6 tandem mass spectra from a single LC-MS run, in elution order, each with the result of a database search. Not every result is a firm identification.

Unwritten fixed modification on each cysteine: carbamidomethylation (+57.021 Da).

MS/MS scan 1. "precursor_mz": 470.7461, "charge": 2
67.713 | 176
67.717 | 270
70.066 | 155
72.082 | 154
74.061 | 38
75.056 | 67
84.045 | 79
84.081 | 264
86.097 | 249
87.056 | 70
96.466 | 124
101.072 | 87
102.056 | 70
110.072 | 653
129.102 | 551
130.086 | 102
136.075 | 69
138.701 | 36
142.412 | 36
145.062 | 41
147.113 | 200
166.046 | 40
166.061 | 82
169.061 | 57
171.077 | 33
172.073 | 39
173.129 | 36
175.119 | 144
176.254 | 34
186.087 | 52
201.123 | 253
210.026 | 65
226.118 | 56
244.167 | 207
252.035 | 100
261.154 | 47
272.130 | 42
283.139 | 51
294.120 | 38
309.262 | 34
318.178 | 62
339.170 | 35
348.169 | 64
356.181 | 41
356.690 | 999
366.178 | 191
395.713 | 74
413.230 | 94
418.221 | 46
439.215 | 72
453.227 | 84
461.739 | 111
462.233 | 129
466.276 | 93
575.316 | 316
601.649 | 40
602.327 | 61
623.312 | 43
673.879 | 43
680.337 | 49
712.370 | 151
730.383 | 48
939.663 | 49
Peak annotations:
m/z 356.690: y7²⁺
m/z 110.072: immonium H
m/z 129.102: y1-H2O
m/z 575.316: y6
m/z 84.081: immonium K-NH3
m/z 201.123: a2
m/z 86.097: immonium L/I
m/z 147.113: y1
m/z 366.178: b3
m/z 712.370: y7
m/z 462.233: parent-NH3²⁺
m/z 461.739: parent-H2O²⁺
m/z 130.086: y1-NH3
m/z 413.230: y8²⁺
m/z 87.056: immonium N
m/z 348.169: b3-H2O
m/z 318.178: y3
m/z 680.337: b7
m/z 261.154: y2
m/z 623.312: b6
m/z 145.062: internal GS
m/z 172.073: internal GN
Peptide: DLHGSIGNK (prob. 0.90)
From protein: Asp-3 (WBGene00110230, A0A2A6D339) | Measured neutral mass: 939.478 Da | Order not shown by the fragments: G4-I6

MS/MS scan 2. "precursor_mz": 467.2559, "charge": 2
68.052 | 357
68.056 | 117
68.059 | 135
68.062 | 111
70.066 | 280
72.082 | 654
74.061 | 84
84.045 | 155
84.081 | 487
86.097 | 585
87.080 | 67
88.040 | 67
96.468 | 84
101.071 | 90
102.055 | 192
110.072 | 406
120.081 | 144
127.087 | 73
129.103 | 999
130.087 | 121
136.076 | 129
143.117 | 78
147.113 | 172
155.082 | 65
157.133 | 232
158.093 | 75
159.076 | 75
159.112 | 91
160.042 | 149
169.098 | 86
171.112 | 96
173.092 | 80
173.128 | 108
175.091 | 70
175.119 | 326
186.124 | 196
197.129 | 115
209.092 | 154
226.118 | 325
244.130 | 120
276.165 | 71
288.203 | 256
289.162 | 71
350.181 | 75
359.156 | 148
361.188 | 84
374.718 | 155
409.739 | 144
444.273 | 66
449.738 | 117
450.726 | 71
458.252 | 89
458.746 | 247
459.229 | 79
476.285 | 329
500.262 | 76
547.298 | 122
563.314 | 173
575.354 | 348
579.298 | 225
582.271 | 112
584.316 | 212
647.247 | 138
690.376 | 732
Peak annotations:
m/z 690.376: y6
m/z 72.082: immonium V
m/z 86.097: immonium L/I
m/z 84.081: immonium K-NH3
m/z 575.354: y5
m/z 476.285: y4
m/z 175.119: y1
m/z 226.118: b2-H2O
m/z 458.746: parent-NH3²⁺
m/z 359.156: b3
m/z 409.739: y7²⁺
m/z 244.130: b2
m/z 458.252: parent-H2O²⁺
m/z 74.061: immonium T
m/z 158.093: y1-NH3
m/z 276.165: y2
m/z 88.040: a1
Peptide: DKDVSLTR (prob. 0.85)
From protein: Ribosome assembly factor mrt4 (WBGene00276562, A0A454XQY2) | Measured neutral mass: 932.497 Da | Order not shown by the fragments: S5-L6

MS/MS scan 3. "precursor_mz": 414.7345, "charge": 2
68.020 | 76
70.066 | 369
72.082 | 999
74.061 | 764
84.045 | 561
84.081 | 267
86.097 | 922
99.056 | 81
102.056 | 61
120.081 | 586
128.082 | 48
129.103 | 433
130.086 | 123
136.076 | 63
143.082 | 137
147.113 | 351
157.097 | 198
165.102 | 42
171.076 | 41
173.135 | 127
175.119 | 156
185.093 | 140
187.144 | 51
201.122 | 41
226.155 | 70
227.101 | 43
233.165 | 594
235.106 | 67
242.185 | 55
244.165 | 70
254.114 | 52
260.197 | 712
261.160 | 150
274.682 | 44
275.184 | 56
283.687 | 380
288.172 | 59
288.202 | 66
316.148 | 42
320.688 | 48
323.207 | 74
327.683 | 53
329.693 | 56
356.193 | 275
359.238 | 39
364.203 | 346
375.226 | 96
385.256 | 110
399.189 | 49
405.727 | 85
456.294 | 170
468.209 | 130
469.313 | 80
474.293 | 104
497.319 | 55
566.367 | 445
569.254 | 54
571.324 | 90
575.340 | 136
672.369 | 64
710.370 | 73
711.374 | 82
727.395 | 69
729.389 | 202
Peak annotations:
m/z 72.082: immonium V
m/z 86.097: immonium L/I
m/z 74.061: immonium T
m/z 129.103: a2
m/z 70.066: immonium P
m/z 356.193: y7-H2O²⁺
m/z 729.389: y7
m/z 157.097: b2
m/z 456.294: y4
m/z 175.119: y1
m/z 385.256: y3
m/z 571.324: y5
m/z 405.727: parent-H2O²⁺
m/z 711.374: y7-H2O
m/z 288.202: y2
m/z 672.369: y6
m/z 327.683: y6-H2O²⁺
Peptide: VGTDAPIR (prob. 0.95)
From protein: Hsp-43 (WBGene00118281, A0A2A6CZW0) | Measured neutral mass: 827.454 Da | Order not shown by the fragments: none

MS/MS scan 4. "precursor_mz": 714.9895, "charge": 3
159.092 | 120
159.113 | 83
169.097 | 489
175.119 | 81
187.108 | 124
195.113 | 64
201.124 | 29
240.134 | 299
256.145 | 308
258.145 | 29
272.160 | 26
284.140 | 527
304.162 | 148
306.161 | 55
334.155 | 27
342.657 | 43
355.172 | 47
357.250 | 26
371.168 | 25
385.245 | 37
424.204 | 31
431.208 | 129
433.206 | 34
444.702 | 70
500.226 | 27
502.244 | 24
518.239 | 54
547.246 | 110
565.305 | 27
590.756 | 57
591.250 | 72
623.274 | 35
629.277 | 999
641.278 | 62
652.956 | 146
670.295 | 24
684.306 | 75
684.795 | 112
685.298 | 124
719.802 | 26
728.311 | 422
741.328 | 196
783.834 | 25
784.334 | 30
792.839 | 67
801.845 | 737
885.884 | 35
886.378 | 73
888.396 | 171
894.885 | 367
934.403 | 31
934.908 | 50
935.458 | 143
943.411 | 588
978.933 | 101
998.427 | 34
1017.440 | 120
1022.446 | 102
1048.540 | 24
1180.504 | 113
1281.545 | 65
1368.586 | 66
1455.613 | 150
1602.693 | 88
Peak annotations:
m/z 629.277: y15³⁺
m/z 801.845: y13²⁺
m/z 943.411: y15²⁺
m/z 284.140: internal PW
m/z 169.097: b2-H2O
m/z 728.311: y12²⁺
m/z 894.885: y14²⁺
m/z 256.145: internal PW-CO
m/z 240.134: b3-H2O
m/z 741.328: y6
m/z 888.396: y7
m/z 1455.613: y12
m/z 304.162: y2
m/z 652.956: y16³⁺
m/z 431.208: internal PWF
m/z 685.298: y11²⁺ iso1
m/z 187.108: b2
m/z 1017.440: y8
m/z 159.092: immonium W
m/z 1180.504: y9
m/z 684.795: y11²⁺
m/z 547.246: y4
m/z 1022.446: y17²⁺
m/z 978.933: y16²⁺
m/z 1602.693: y13
m/z 159.113: a2
m/z 175.119: y1
m/z 684.306: y5
m/z 886.378: y14-NH3²⁺
m/z 444.702: y7²⁺
m/z 792.839: y13-H2O²⁺
m/z 1368.586: y11
m/z 1281.545: y10
m/z 641.278: y10²⁺
m/z 590.756: y9²⁺
m/z 306.161: internal WF-CO
m/z 518.239: internal PWFS
m/z 934.908: y15-H2O²⁺ iso1
m/z 342.657: y5²⁺
m/z 885.884: y14-H2O²⁺
m/z 433.206: y3
m/z 934.403: y15-H2O²⁺
m/z 258.145: b3
m/z 334.155: internal WF
m/z 719.802: y12-NH3²⁺
m/z 371.168: y6²⁺
m/z 502.244: internal APWF
Peptide: VSAPWFSSTYEFGHNEER (prob. 0.99)
From protein: Uncharacterized protein (WBGene00103107, A0A454XRW9) | Measured neutral mass: 2141.947 Da | Order not shown by the fragments: none

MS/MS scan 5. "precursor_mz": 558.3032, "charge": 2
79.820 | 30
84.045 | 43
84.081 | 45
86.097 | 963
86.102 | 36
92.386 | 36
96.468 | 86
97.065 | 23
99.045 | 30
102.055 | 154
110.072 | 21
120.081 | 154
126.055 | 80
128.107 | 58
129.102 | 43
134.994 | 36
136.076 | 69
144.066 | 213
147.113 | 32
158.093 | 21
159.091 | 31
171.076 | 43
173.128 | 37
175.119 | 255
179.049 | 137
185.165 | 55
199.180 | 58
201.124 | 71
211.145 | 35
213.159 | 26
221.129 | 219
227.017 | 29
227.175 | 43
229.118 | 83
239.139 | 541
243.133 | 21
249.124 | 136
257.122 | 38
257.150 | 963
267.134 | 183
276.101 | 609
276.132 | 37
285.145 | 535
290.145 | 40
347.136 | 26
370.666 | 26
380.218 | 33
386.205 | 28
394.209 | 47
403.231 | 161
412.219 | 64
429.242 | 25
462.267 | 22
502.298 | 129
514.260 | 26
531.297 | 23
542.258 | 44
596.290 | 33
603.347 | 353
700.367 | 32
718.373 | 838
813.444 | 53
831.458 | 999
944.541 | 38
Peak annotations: -
Peptide: no reliable match
Measured neutral mass: 1114.592 Da

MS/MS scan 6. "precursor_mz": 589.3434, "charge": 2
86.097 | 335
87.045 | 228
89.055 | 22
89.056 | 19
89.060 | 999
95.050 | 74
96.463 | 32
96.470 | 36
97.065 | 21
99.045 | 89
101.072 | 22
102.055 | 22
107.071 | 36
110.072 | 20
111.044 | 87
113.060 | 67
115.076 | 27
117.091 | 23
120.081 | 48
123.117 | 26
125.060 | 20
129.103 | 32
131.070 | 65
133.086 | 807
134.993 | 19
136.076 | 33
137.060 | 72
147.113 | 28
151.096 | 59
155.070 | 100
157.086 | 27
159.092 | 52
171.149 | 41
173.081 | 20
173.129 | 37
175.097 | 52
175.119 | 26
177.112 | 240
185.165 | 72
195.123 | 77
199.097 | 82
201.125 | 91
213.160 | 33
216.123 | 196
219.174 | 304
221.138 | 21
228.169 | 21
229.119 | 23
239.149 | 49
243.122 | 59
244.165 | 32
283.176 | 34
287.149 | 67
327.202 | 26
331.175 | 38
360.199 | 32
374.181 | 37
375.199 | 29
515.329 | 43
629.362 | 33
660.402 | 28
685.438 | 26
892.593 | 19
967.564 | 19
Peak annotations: -
Peptide: not identified
Measured neutral mass: 1176.672 Da

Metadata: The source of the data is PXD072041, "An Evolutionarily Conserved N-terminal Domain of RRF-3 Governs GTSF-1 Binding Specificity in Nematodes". Organisms in this study: Caenorhabditis briggsae and Pristionchus pacificus. Sample conditions: material: whole animals (gravid adults); genotype: wild type; treatment: IgG control (rabbit IgG); time: adult; extract: immunoprecipitation. Protease: trypsin. The spectra come from Q Exactive Plus, and fragmentation was by HCD.